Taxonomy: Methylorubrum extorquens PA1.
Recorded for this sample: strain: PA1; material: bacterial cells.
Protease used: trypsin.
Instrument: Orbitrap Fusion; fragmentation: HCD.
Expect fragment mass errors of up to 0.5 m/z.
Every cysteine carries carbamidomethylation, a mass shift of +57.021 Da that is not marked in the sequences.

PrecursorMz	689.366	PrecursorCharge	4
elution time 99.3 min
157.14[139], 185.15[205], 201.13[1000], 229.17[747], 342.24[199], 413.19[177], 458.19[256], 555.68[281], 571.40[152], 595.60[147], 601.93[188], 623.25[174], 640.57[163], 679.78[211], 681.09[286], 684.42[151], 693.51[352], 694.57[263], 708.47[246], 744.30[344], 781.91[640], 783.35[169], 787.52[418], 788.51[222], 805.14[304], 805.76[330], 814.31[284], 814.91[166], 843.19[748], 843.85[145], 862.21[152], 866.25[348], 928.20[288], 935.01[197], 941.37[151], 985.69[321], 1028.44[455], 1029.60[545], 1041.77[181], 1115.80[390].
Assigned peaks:
* 458.19 = y3 +WPR
* 571.40 = y4 +L
* 787.52 = y6 +SE
* 866.25 = y15 2+
* 1041.77 = y18 2+ +ITH
* 805.14 = y21 3+ +AIF
* 843.19 = y22 3+ +L
* 229.17 = b2 +DL
* 342.24 = b3 +L
* 413.19 = b4 +A
* 595.60 = b16 3+
* 928.20 = b17 2+ +A
* 157.14 = y1-H2O
* 201.13 = a2
* 1028.44 = y9 or b19 2+
* 788.51 = y6 isotope
Proposed peptides: {"DLLAIFITHAHEDHIGAISELWPR": "confident"}
Modified residues: none
Monoisotopic mass: 2753.4289 Da
Explained intensity: 48%
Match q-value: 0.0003
Neutral mass: 2753.435 Da
Residues whose order the peaks leave open: D1-L2, I5-F6, I7-H9, A10-G16, S19-E20, W22-R24